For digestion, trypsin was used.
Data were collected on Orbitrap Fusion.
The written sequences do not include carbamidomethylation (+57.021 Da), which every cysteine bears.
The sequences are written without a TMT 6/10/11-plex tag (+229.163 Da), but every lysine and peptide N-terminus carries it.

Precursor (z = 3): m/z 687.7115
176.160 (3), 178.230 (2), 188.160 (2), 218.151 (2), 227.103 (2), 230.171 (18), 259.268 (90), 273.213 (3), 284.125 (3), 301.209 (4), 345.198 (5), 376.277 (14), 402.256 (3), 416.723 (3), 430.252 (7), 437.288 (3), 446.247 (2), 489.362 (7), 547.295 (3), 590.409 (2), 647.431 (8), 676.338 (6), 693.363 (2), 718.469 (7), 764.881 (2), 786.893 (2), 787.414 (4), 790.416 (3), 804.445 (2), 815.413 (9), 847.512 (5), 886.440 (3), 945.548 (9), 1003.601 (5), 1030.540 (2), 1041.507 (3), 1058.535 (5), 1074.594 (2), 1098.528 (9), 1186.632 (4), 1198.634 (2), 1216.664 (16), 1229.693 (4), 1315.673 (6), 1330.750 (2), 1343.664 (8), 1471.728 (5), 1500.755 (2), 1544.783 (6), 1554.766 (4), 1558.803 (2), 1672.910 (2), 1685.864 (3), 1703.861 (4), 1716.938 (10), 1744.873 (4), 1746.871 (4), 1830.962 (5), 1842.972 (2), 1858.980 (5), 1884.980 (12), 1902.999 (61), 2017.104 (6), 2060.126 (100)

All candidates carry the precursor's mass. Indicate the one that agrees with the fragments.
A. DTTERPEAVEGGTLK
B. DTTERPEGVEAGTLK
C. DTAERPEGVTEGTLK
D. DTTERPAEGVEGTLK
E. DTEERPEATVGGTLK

The answer is B. Matching b and y ions: 16 for A, 19 for B, 10 for C, 14 for D and 11 for E.

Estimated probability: 0.99
Fragment assignments:
- 230.171: whole tag
- 376.277: y1
- 1716.938: y14
- 815.413: b5-NH3
- 1098.528: b8-NH3
- 1343.664: b10
- 647.431: y4
- 718.469: y5
- 489.362: y2
- 1315.673: a10
- 676.338: b4
- 1003.601: y8
- 345.198: b1
- 1471.728: b12
- 1058.535: b7
- 847.512: y6
- 1229.693: y10
- 1554.766: b13-H2O
- 1685.864: b14
- 416.723: b5++
- 547.295: b3
- 284.125: PEG internal
- 1041.507: b7-NH3
- 786.893: b13++
- 590.409: y3
- 446.247: b2
- 1030.540: a7